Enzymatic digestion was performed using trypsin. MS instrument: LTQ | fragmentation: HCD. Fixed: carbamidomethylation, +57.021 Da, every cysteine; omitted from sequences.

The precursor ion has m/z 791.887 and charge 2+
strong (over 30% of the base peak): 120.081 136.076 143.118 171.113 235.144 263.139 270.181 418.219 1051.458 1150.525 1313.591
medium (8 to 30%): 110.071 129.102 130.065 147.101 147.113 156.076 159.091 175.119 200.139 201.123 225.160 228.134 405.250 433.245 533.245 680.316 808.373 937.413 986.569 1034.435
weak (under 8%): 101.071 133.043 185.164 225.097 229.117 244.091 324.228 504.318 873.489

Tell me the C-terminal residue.
Residue: arginine (R).

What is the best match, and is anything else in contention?
GLVYVNEQFDGWR
Probability: 0.99
Competing matches: none

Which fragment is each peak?
mz,ion
101.071,immonium Q
120.081,immonium F
136.076,immonium Y
143.118,a2+
159.091,immonium W
171.113,b2+
175.119,y1+
235.144,int(VY-CO)
244.091,int(NE)
263.139,int(VY)
270.181,b3+
405.250,a4+
418.219,y3+
433.245,b4+
533.245,y4+
680.316,y5+
808.373,y6+
937.413,y7+
1034.435,y8-NH3+
1051.458,y8+
1150.525,y9+
1313.591,y10+

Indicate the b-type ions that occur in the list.
b2, b3 and b4.

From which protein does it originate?
Leucine--tRNA ligase, cytoplasmic (At1g09620, F4I116), residues 941 to 953; number of other genes with the same peptide: 4.